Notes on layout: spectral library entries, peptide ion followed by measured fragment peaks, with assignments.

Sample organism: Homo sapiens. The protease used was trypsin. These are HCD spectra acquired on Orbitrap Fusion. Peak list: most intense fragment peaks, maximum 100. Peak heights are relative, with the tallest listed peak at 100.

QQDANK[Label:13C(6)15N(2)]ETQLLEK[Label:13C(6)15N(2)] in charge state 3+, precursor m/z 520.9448
120.080 | 55
120.088 | 12
121.376 | 15
123.582 | 13
125.938 | 18
126.125 | 12
129.066 | 38
131.081 | 27
134.248 | 12
137.104 | 35
137.116 | 71 "y1-18"
143.122 | 16
143.172 | 26
143.188 | 25
143.295 | 23
149.045 | 26
155.126 | 45 "y1"
156.392 | 17
159.077 | 16
164.356 | 18
173.432 | 38
207.112 | 29
210.025 | 39
222.498 | 17
223.604 | 15
229.374 | 15
234.131 | 23
235.109 | 16
240.097 | 37 "b2-17"
243.684 | 19
251.155 | 16
266.161 | 45 "y2-18"
266.337 | 17
283.048 | 31
284.169 | 43 "y2"
292.128 | 29
292.170 | 20
299.062 | 64
301.060 | 65
338.096 | 27
354.139 | 21 "b3-18"
355.124 | 35 "b3-17"
361.030 | 18
363.205 | 29
387.199 | 68
397.254 | 39 "y3"
417.036 | 31
435.866 | 19
451.192 | 20
484.028 | 23
502.039 | 100
503.498 | 20
510.339 | 38 "y4"
543.291 | 98
572.484 | 20
621.372 | 26 "y5-17"
630.324 | 98 "b11-18^2"
652.854 | 32 "y11^2"
722.410 | 19 "y6-17"
739.443 | 60 "y6"
777.389 | 32
850.468 | 23 "y7-18"
868.478 | 27 "y7"
Conf.: confident

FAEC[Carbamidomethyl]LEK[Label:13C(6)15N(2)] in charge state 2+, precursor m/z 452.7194
120.081 | 100 "imm(F)"
121.366 | 1
129.066 | 2
129.102 | 8
130.086 | 3
133.043 | 4 "imm(C(cam))"
133.086 | 3
136.075 | 2
137.104 | 3
137.116 | 7 "y1-18"
139.382 | 1
142.670 | 1
142.707 | 1
142.720 | 1
142.776 | 2
142.789 | 2
142.852 | 1
143.118 | 2
146.081 | 8
147.112 | 3
155.128 | 7 "y1"
157.133 | 1
159.091 | 2
163.893 | 1
165.102 | 7
176.979 | 1
183.149 | 2
185.090 | 1
185.128 | 3
191.118 | 21 "a2"
201.087 | 2 "int(AE)"
201.123 | 2
210.025 | 14
215.139 | 1 "int(LE-28)"
219.114 | 7 "b2"
234.729 | 1
239.149 | 9
241.019 | 5
243.133 | 3 "int(LE)"
244.165 | 6
246.127 | 4 "int(C[Carbamidomethyl]L-28)"
246.181 | 2
248.148 | 2
265.431 | 1
266.160 | 8 "y2-18"
270.108 | 3
272.070 | 3 "int(EC[Carbamidomethyl]-18)"
274.121 | 4 "int(C[Carbamidomethyl]L)"
284.169 | 10 "y2"
290.079 | 6 "int(EC[Carbamidomethyl])"
312.153 | 2
340.287 | 1
345.161 | 2
361.117 | 12 "int(AEC[Carbamidomethyl])"
362.115 | 2
383.194 | 3
385.158 | 3 "int(EC[Carbamidomethyl]L-18)"
395.201 | 3
397.253 | 7 "y3"
403.163 | 6 "int(EC[Carbamidomethyl]L)"
405.154 | 1
444.226 | 2
456.319 | 3
474.200 | 2 "int(AEC[Carbamidomethyl]L)"
500.246 | 2
512.251 | 2
514.723 | 1
526.298 | 3
532.205 | 2 "int(EC[Carbamidomethyl]LE)"
557.285 | 11 "y4"
597.336 | 7
635.339 | 2
644.399 | 4
665.386 | 2
668.316 | 7 "y5-18"
678.373 | 2
685.327 | 3
686.327 | 22 "y5"
731.433 | 7
756.379 | 3
757.362 | 34 "y6"
788.426 | 2
887.506 | 2
Conf.: confident